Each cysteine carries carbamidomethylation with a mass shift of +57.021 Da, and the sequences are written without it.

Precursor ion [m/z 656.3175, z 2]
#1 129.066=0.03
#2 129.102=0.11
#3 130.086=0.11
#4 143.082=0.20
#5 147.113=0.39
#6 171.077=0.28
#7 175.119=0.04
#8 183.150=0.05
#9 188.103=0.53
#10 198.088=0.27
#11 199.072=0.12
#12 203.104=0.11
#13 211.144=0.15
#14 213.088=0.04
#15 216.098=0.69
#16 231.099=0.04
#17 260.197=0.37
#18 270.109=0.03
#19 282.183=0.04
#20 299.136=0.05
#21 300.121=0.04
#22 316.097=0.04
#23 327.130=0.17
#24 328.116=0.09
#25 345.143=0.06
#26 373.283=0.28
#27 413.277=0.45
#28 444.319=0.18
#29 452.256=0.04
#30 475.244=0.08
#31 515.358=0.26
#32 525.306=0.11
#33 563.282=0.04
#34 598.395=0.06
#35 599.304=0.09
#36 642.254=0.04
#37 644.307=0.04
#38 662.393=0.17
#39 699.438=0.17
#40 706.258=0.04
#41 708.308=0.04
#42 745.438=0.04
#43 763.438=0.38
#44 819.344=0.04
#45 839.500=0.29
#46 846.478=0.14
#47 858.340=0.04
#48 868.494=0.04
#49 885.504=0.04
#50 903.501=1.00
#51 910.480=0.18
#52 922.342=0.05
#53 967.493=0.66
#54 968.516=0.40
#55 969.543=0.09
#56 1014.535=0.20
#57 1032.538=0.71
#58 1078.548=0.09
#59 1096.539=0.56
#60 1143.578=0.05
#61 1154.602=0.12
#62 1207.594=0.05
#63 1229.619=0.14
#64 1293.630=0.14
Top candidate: NTEGM(ox)TM(ox)AALLK - secure, 99%
PTMs: oxidation on M5 and oxidation on M7 | Elemental formula: C53H94N14O20S2 | Intensity explained: 73% | Backbone bonds with an ion: 11 of 11 | Source protein: Uncharacterized protein LOC113503382 (LOC113503382, A0A7E5WK78) | Residues: 180-191 | Protein's organism: Trichoplusia ni
Annotation: y1 147.113, y2 260.197, y3 373.283, y4 444.319, y5 515.358, y6 662.393, y7 763.438, y8 910.480, y9 967.493, y10 1096.539, y11++ 599.304, b2 216.098, b3 345.143, y1-H2O 129.102, y1-NH3 130.086, y6-CH4SO 598.395, y7-CH4SO 699.438, y7-H2O 745.438, y8-CH4SO 846.478, y9-CH4SO 903.501, y9-H2O++ 475.244, y10-CH4SO 1032.538, y10-H2O 1078.548, b2-H2O 198.088, b2-NH3 199.072, b3-H2O 327.130, b3-NH3 328.116, b9-NH3 922.342, a2 188.103, int(AA) 143.082, int(TE-CO) 203.104, int(TE-H2O) 213.088, int(TE) 231.099

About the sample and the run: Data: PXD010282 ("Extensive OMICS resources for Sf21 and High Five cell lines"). The study's record names Spodoptera frugiperda and Trichoplusia ni. Conditions of this sample: strain: High Five; material: cells; extract: tryptic peptides, high pH reversed-phase prefractionated; method: MaxQuant Andromeda peak list, HCD FTMS. The protein sample was treated with trypsin for digestion. Processing: isotope clusters collapsed and converted to charge 1; other peaks left as measured.